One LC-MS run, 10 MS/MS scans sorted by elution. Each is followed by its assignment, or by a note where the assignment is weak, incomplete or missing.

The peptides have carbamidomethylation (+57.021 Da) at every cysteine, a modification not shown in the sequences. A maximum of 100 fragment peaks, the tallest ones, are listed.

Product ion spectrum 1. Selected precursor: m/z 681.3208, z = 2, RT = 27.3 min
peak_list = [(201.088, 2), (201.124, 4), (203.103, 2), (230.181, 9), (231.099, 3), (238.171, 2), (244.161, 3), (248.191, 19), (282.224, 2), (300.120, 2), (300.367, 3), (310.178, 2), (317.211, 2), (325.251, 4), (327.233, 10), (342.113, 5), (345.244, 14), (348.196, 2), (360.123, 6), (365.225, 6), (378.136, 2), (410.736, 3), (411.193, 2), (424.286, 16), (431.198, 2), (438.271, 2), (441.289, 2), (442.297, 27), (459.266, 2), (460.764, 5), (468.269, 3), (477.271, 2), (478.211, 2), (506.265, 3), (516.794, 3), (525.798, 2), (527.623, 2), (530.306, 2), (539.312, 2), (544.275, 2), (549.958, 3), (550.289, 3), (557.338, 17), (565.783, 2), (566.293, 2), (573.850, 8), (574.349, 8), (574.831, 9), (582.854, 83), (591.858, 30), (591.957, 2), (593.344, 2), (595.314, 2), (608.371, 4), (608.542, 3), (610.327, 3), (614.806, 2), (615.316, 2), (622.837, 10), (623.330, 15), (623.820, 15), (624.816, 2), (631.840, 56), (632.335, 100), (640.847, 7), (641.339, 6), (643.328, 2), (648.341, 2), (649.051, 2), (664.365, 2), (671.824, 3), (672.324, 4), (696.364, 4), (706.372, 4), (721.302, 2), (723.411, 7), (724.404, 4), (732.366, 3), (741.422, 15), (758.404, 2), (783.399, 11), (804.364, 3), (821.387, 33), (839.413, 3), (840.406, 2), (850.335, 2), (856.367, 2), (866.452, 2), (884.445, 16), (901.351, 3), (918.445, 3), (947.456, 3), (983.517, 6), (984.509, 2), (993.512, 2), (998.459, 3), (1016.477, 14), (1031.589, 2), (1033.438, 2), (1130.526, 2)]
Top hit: DLDR(+6.02)PESQS(+79.97)PK(+4.03) (65%); else something else (35%)
Assignments: 248.191 is y2 | 856.367 is y7 | 506.265 is b4 | 732.366 is b6 | 947.456 is b8 | 230.181 is y2-H2O | 317.211 is y3-H3PO4 | 758.404 is y7-H3PO4 | 460.764 is y8-H3PO4++ | 614.806 is y10-H2O++ | 1016.477 is b9-H3PO4 | 201.124 is a2 | 632.335 is precursor-H3PO4++ | 672.324 is precursor-H2O++

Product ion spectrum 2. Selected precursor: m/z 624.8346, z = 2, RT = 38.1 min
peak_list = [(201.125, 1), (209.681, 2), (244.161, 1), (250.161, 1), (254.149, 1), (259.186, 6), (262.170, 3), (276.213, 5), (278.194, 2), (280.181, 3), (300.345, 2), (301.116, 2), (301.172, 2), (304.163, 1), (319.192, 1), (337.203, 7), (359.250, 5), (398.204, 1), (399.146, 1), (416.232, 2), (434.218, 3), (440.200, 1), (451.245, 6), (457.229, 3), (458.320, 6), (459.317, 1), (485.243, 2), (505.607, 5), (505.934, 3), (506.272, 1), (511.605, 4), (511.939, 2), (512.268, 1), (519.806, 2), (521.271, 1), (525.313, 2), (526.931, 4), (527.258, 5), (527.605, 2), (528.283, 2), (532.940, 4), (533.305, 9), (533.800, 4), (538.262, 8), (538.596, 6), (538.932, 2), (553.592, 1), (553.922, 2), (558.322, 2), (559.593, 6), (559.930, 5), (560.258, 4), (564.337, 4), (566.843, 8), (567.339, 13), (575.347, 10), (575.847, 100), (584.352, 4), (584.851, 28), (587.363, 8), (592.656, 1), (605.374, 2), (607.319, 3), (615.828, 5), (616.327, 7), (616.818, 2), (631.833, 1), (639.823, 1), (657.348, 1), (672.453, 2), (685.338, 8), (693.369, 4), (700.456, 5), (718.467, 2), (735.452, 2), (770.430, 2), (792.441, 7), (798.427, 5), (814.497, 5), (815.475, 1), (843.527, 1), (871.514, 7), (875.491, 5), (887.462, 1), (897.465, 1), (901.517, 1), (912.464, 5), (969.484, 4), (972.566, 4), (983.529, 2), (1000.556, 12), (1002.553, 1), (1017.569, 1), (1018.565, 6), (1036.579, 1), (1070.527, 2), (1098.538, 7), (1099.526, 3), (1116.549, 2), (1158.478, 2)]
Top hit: IR(+6.02)T(+79.97)VEINGEK(+4.03) (99%)
Assignments: 280.181 is y2 | 337.203 is y3 | 451.245 is y4 | 564.337 is y5 | 693.369 is y6 | 792.441 is y7 | 276.213 is b2 | 457.229 is b3 | 685.338 is b5 | 798.427 is b6 | 912.464 is b7 | 969.484 is b8 | 485.243 is b8++ | 1098.538 is b9 | 262.170 is y2-H2O | 319.192 is y3-H2O | 434.218 is y4-NH3 | 875.491 is y8-H3PO4 | 259.186 is b2-NH3 | 359.250 is b3-H3PO4 | 440.200 is b3-NH3 | 458.320 is b4-H3PO4 | 587.363 is b5-H3PO4 | 700.456 is b6-H3PO4 | 814.497 is b7-H3PO4 | 871.514 is b8-H3PO4 | 1000.556 is b9-H3PO4 | 657.348 is a5 | 770.430 is a6 | 575.847 is precursor-H3PO4++ | 615.828 is precursor-H2O++ | 616.327 is precursor-NH3++ | 301.116 is internal-NGE

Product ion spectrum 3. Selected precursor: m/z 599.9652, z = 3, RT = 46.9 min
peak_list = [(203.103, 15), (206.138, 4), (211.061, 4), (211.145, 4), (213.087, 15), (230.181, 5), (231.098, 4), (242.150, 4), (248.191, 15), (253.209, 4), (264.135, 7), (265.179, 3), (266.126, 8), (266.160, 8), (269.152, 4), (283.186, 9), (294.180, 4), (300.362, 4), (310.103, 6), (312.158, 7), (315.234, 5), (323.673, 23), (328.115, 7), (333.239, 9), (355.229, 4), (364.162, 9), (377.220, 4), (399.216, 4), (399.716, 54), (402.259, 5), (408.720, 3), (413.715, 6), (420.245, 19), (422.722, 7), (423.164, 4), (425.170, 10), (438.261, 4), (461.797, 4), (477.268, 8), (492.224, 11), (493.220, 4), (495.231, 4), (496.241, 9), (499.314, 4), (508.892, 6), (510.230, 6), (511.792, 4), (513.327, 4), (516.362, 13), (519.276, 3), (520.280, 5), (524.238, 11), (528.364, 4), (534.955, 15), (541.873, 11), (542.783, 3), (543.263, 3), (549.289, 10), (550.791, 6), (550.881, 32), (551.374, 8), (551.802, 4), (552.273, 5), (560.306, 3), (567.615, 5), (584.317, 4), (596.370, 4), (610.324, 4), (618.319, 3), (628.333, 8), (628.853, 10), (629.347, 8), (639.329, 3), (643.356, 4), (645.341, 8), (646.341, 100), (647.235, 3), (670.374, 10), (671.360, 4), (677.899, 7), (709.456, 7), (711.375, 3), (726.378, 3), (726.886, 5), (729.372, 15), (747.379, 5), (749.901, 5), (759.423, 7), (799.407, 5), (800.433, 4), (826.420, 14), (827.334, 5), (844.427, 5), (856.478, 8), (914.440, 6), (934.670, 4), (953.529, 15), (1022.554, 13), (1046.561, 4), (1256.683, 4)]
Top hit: TTSAT(+79.97)PLK(+4.03)DNTQQFR(+6.02) (30%); else something else (70%)
Assignments: 584.317 is y4 | 799.407 is y6 | 914.440 is y7 | 1046.561 is y8 | 1256.683 is y10 | 628.853 is y10++ | 203.103 is b2 | 670.374 is y11-H3PO4++

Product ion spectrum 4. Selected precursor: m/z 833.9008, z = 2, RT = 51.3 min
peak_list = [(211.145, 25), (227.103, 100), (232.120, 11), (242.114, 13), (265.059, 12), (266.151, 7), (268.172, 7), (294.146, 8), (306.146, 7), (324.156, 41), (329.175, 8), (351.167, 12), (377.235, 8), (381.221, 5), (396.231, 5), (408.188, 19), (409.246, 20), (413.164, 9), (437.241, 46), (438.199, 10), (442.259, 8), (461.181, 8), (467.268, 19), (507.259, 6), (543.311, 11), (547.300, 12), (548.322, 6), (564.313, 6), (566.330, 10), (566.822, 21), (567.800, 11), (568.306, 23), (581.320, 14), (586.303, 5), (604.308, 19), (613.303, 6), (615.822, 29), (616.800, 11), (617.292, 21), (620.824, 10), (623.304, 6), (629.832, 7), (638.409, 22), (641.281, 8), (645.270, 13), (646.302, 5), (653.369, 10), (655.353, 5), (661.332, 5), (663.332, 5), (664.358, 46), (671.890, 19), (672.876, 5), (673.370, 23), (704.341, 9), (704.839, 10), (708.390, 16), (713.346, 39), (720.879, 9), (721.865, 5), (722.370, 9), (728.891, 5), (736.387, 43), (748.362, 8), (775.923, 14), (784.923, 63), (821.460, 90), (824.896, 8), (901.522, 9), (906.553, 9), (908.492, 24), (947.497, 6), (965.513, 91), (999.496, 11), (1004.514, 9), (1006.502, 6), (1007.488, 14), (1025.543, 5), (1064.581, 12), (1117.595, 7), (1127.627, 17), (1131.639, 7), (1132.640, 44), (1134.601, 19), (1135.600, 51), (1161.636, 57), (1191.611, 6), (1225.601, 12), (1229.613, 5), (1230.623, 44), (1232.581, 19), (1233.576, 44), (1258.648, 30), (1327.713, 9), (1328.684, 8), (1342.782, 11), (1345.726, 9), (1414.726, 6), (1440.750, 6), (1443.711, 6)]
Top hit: GPSPS(+79.97)PVGSPASVAQSR(+6.02) (98%)
Assignments: 268.172 is y2 | 396.231 is y3 | 467.268 is y4 | 653.369 is y6 | 821.460 is y8 | 908.492 is y9 | 965.513 is y10 | 1064.581 is y11 | 1161.636 is y12 | 581.320 is y12++ | 713.346 is y14++ | 242.114 is b3 | 548.322 is y5-H2O | 947.497 is y10-H2O | 1327.713 is y14-H3PO4 | 664.358 is y14-H3PO4++ | 704.341 is y14-H2O++ | 704.839 is y14-NH3++ | 408.188 is b5-H3PO4 | 604.308 is b7-H3PO4 | 661.332 is b8-H3PO4 | 748.362 is b9-H3PO4 | 824.896 is precursor-H2O++ | 461.181 is internal-PS(+79.97)PV | 645.270 is internal-PSPS(+79.97)PV

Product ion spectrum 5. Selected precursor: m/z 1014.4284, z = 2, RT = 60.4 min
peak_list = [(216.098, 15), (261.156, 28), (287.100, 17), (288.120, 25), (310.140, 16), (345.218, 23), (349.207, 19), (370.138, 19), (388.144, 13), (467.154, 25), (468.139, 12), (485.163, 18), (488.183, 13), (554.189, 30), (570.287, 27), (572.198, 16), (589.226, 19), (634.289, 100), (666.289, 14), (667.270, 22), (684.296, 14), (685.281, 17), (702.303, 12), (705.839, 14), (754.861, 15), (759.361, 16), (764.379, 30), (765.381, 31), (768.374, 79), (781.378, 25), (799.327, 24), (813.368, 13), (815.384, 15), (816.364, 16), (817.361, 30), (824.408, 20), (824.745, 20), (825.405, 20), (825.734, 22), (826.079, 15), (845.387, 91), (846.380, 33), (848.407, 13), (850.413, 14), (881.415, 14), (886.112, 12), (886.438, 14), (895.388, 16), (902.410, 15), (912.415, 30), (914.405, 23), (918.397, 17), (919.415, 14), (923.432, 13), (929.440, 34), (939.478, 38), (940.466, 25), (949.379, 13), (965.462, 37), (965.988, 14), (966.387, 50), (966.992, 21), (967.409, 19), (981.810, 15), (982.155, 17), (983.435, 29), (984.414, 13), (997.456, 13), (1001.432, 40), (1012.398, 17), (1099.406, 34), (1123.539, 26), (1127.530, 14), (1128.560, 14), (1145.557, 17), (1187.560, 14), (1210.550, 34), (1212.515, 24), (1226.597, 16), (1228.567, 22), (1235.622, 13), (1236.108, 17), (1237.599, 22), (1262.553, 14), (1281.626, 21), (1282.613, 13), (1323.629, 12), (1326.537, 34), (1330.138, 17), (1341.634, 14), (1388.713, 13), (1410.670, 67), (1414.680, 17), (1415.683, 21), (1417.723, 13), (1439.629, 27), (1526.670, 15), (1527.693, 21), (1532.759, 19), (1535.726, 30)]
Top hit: N(+0.98)GNTNSLNLSS(+79.97)PNPM(+15.99)ENK (75%); else NGN(+0.98)TNSLNLSS(+79.97)PNPM(+15.99)ENK (15%)
Assignments (top candidate): 261.156 is y2 | 634.289 is y5 | 845.387 is y7 | 1012.398 is y8 | 1099.406 is y9 | 1212.515 is y10 | 1326.537 is y11 | 1439.629 is y12 | 1526.670 is y13 | 287.100 is b3 | 388.144 is b4 | 589.226 is b6 | 702.303 is b7 | 816.364 is b8 | 929.440 is b9 | 570.287 is y5-CH4SO | 914.405 is y8-H3PO4 | 1001.432 is y9-H3PO4 | 1228.567 is y11-H3PO4 | 1262.553 is y11-CH4SO | 1341.634 is y12-H3PO4 | 919.415 is y16-H2O++ | 370.138 is b4-H2O | 485.163 is b5-NH3 | 572.198 is b6-NH3 | 684.296 is b7-H2O | 685.281 is b7-NH3 | 799.327 is b8-NH3 | 912.415 is b9-NH3 | 488.183 is internal-NPM(+15.99)E

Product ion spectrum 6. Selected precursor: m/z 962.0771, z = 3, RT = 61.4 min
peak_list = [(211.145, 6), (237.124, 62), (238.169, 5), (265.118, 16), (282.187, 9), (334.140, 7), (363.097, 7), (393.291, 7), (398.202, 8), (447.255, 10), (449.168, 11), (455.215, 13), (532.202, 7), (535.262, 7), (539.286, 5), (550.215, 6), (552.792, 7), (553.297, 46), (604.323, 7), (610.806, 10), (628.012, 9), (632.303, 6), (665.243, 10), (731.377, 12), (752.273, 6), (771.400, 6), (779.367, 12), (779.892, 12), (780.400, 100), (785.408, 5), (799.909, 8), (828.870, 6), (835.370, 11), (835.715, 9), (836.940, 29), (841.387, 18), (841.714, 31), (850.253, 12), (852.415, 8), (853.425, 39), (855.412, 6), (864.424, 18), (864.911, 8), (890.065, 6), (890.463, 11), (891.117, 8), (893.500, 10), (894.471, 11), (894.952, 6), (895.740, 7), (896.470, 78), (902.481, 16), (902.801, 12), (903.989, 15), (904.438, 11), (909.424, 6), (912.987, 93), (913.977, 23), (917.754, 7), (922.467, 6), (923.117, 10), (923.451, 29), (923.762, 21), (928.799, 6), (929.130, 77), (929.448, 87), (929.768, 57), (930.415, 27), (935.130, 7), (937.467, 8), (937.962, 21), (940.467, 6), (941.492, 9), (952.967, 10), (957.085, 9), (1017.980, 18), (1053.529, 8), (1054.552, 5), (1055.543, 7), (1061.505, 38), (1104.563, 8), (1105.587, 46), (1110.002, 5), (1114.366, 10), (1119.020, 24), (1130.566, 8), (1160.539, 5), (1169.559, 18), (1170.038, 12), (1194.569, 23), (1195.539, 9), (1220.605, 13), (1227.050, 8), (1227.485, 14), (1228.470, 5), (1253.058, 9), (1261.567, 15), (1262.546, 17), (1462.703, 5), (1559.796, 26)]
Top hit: TYS(+79.97)DTDSCSDIPLEDPDR(+6.02)PVHCSK(+4.03) (90%); else TYSDT(+79.97)DSCSDIPLEDPDR(+6.02)PVHCSK(+4.03) (5%)
The fragments leave the site open.
Assignments (top candidate): 238.169 is y2 | 398.202 is y3 | 535.262 is y4 | 731.377 is y6 | 893.500 is y7 | 447.255 is y7++ | 1105.587 is y9 | 553.297 is y9++ | 1220.605 is y10 | 610.806 is y10++ | 1559.796 is y13 | 780.400 is y13++ | 836.940 is y14++ | 894.471 is y15++ | 937.962 is y16++ | 1017.980 is y17++ | 1061.505 is y18++ | 1119.020 is y19++ | 1169.559 is y20++ | 1227.050 is y21++ | 265.118 is b2 | 850.253 is b7 | 771.400 is y13-H2O++ | 929.448 is y16-NH3++ | 1110.002 is y19-H2O++ | 1160.539 is y20-H2O++ | 1261.567 is y22-H3PO4++ | 334.140 is b3-H3PO4 | 449.168 is b4-H3PO4 | 550.215 is b5-H3PO4 | 665.243 is b6-H3PO4 | 752.273 is b7-H3PO4 | 1114.366 is b10-H3PO4 | 237.124 is a2 | 211.145 is internal-IP | 363.097 is internal-DSC | 455.215 is internal-PLED

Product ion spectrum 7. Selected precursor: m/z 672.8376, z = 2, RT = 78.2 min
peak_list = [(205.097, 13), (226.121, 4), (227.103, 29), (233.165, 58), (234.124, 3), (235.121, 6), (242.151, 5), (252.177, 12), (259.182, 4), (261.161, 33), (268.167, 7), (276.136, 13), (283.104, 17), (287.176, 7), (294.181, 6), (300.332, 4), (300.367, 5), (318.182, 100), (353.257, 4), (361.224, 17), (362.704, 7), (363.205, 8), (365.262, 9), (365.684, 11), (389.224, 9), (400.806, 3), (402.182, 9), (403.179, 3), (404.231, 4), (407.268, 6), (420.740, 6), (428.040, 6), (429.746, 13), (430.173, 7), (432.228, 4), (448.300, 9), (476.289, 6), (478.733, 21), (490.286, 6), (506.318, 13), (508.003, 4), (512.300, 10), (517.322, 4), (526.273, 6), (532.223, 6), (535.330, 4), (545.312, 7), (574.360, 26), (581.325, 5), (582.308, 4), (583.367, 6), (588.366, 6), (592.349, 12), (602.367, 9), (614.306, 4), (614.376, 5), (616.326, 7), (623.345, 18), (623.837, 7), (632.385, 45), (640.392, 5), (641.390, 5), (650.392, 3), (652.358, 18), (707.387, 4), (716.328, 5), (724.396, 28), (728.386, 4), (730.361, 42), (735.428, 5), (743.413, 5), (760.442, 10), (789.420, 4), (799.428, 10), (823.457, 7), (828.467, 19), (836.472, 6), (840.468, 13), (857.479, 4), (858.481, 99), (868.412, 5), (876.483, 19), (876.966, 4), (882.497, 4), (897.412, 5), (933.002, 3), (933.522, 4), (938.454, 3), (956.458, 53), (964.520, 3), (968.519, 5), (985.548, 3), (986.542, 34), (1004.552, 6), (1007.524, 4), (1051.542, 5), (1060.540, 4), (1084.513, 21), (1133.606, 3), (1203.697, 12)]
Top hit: LFGAPEPST(+79.97)IAR(+6.02) (70%); else LFGAPEPS(+79.97)TIAR(+6.02) (25%)
The fragments leave the site open.
Assignments (top candidate): 252.177 is y2 | 365.262 is y3 | 730.361 is y6 | 365.684 is y6++ | 956.458 is y8 | 478.733 is y8++ | 1084.513 is y10 | 261.161 is b2 | 318.182 is b3 | 389.224 is b4 | 448.300 is y4-H3PO4 | 535.330 is y5-H3PO4 | 632.385 is y6-H3PO4 | 858.481 is y8-H3PO4 | 938.454 is y8-H2O | 429.746 is y8-H3PO4++ | 986.542 is y10-H3PO4 | 1133.606 is y11-H3PO4 | 233.165 is a2 | 361.224 is a4 | 205.097 is internal-FG | 226.121 is internal-GAP | 227.103 is internal-PE | 276.136 is internal-FGA

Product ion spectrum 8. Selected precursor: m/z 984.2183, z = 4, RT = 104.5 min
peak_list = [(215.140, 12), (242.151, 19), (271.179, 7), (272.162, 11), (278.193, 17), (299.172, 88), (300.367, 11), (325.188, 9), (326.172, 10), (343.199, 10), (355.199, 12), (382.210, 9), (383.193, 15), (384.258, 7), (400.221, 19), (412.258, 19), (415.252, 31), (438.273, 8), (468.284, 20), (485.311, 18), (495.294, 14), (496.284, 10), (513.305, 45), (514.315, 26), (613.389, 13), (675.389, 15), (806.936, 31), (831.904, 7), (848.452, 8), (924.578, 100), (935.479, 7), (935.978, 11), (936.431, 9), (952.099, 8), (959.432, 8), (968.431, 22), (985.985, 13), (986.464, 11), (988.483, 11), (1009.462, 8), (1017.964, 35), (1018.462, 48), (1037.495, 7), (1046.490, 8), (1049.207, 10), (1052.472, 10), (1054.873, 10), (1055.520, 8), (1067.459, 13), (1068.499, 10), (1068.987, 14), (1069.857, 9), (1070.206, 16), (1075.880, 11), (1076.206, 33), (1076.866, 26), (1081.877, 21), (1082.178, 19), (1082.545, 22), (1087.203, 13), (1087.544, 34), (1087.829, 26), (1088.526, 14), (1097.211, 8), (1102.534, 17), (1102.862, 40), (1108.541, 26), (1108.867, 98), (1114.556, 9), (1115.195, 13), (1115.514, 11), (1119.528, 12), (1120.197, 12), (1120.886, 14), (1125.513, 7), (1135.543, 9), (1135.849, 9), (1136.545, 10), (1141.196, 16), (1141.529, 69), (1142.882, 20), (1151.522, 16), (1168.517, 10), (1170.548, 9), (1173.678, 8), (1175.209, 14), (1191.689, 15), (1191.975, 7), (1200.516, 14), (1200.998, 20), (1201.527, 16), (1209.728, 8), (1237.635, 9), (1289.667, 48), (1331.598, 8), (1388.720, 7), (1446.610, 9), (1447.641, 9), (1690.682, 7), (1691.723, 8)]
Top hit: GLQLTPGIGGM(+15.99)QQHFFDDEDR(+6.02)T(+79.97)VPST(+79.97)PTLVVPHR(+6.02) (60%); else GLQLTPGIGGM(+15.99)QQHFFDDEDR(+6.02)T(+79.97)VPS(+79.97)TPTLVVPHR(+6.02) (25%); else something else (15%)
The fragments leave the site open.
Assignments (top candidate): 415.252 is y3 | 514.315 is y4 | 613.389 is y5 | 924.578 is y8 | 1289.667 is y11 | 1388.720 is y12 | 988.483 is y16++ | 1141.196 is y29+++ | 299.172 is b3 | 412.258 is b4 | 513.305 is b5 | 1191.689 is y11-H3PO4 | 1037.495 is y17-NH3++ | 1168.517 is y19-NH3++ | 495.294 is b5-H2O | 496.284 is b5-NH3 | 271.179 is a3 | 485.311 is a5 | 325.188 is internal-PGIG | 343.199 is internal-QLT | 382.210 is internal-PGIGG

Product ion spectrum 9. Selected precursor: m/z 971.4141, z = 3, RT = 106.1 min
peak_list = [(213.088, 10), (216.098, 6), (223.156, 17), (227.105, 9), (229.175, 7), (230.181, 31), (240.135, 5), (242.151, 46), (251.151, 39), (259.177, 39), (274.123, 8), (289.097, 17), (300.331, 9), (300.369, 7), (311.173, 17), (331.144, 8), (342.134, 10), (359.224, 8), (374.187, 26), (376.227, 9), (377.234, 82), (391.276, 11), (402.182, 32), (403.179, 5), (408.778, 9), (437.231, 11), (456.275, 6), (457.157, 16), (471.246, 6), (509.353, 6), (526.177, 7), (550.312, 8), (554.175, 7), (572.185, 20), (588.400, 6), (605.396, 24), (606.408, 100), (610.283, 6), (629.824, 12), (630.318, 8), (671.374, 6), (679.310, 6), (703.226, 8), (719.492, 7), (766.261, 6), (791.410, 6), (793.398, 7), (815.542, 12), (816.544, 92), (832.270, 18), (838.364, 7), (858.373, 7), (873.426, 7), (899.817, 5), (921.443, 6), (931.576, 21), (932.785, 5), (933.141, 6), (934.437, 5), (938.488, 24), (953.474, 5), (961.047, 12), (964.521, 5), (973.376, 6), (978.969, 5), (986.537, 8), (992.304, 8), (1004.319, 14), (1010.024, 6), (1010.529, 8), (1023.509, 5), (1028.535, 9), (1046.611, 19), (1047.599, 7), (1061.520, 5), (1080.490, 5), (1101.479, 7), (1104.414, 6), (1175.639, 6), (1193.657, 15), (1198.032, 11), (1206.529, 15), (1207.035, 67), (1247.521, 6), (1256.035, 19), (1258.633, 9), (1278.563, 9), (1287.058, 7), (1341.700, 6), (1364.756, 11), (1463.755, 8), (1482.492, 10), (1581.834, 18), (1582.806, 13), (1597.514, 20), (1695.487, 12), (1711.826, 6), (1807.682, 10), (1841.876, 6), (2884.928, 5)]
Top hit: AGLCPDEDDMEGDS(+79.97)FFDDPIPK(+4.03)PEK(+4.03) (99%)
Assignments: 377.234 is y3 | 509.353 is y4 | 606.408 is y5 | 719.492 is y6 | 816.544 is y7 | 408.778 is y7++ | 931.576 is y8 | 1046.611 is y9 | 1193.657 is y10 | 1256.035 is y21++ | 242.151 is b3 | 402.182 is b4 | 973.376 is b9 | 1104.414 is b10 | 359.224 is y3-H2O | 588.400 is y5-H2O | 1175.639 is y10-H2O | 1581.834 is y14-H3PO4 | 791.410 is y14-H3PO4++ | 1841.876 is y16-H3PO4 | 921.443 is y16-H3PO4++ | 978.969 is y17-H3PO4++ | 1207.035 is y21-H3PO4++ | 1247.521 is y21-NH3++ | 1287.058 is y22-H3PO4++ | 374.187 is a4 | 213.088 is internal-PD | 227.105 is internal-PE | 230.181 is internal-PK(+4.03) | 274.123 is internal-LC | 331.144 is internal-GLC | 456.275 is internal-PK(+4.03)PE | 457.157 is internal-PDED | 572.185 is internal-PDEDD | 703.226 is internal-PDEDDM

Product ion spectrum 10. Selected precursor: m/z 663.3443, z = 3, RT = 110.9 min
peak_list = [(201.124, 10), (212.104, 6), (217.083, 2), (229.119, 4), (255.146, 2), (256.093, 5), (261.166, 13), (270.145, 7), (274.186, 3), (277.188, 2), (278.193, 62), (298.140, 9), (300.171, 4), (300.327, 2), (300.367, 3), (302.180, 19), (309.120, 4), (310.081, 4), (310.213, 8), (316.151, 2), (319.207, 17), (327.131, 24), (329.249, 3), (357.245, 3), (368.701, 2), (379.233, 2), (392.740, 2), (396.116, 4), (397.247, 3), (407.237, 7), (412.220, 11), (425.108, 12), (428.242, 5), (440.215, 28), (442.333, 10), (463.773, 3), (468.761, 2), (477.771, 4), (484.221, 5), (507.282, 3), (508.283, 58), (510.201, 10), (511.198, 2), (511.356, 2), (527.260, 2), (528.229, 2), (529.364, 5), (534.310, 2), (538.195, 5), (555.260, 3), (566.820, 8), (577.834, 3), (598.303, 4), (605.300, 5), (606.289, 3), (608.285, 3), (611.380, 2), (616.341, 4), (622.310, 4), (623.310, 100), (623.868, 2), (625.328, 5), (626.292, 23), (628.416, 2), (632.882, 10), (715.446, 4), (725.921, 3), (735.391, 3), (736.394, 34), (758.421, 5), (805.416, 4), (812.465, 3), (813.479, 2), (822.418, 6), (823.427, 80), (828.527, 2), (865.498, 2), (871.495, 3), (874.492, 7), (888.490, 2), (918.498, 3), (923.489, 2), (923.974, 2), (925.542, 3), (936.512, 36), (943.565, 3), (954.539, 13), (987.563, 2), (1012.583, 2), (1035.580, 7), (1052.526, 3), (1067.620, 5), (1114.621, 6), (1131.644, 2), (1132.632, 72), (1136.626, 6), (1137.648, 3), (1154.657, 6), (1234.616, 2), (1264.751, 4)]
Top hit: AAS(+79.97)DIWK(+4.03)PVLSIDTEPR(+6.02) (99%)
Assignments: 278.193 is y2 | 407.237 is y3 | 508.283 is y4 | 623.310 is y5 | 736.394 is y6 | 368.701 is y6++ | 823.427 is y7 | 412.220 is y7++ | 936.512 is y8 | 468.761 is y8++ | 1035.580 is y9 | 1132.632 is y10 | 566.820 is y10++ | 1264.751 is y11 | 632.882 is y11++ | 725.921 is y12++ | 310.081 is b3 | 425.108 is b4 | 538.195 is b5 | 1052.526 is b9 | 261.166 is y2-NH3 | 605.300 is y5-H2O | 606.289 is y5-NH3 | 805.416 is y7-H2O | 918.498 is y8-H2O | 1114.621 is y10-H2O | 623.868 is y11-H2O++ | 874.492 is y15-H3PO4++ | 212.104 is b3-H3PO4 | 327.131 is b4-H3PO4 | 440.215 is b5-H3PO4 | 626.292 is b6-H3PO4 | 758.421 is b7-H3PO4 | 428.242 is b8-H3PO4++ | 954.539 is b9-H3PO4 | 477.771 is b9-H3PO4++ | 1067.620 is b10-H3PO4 | 534.310 is b10-H3PO4++ | 1154.657 is b11-H3PO4 | 1234.616 is b11-H2O | 577.834 is b11-H3PO4++ | 510.201 is a5 | 201.124 is internal-LS | 217.083 is internal-DT | 229.119 is internal-DI | 298.140 is internal-SID-H2O | 300.171 is internal-IW | 310.213 is internal-PVL | 316.151 is internal-SID | 319.207 is internal-WK(+4.03) | 329.249 is internal-K(+4.03)PV | 396.116 is internal-S(+79.97)DI | 397.247 is internal-PVLS | 442.333 is internal-K(+4.03)PVL

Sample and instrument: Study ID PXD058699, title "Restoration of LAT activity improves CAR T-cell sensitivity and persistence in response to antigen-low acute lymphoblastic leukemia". Organism of origin: Homo sapiens. SDS/TCEP lysis, SP3 digestion with Lys-C/trypsin, TiO2 then Fe-NTA phosphopeptide enrichment, high-pH C18 fractionation into 12 concatenated fractions; SILAC (light/medium/heavy) analysed on Q Exactive HF-X. The sample: strain: Jurkat (CD22BBz CAR clone) co-incubated with NALM6; material: cells; time: 15 min co-incubation; extract: phosphopeptides (TiO2 and Fe-NTA enrichment); fraction: high pH fraction 11. Enzyme: trypsin. The instrument was Q Exactive HF-X, and the fragmentation method was HCD.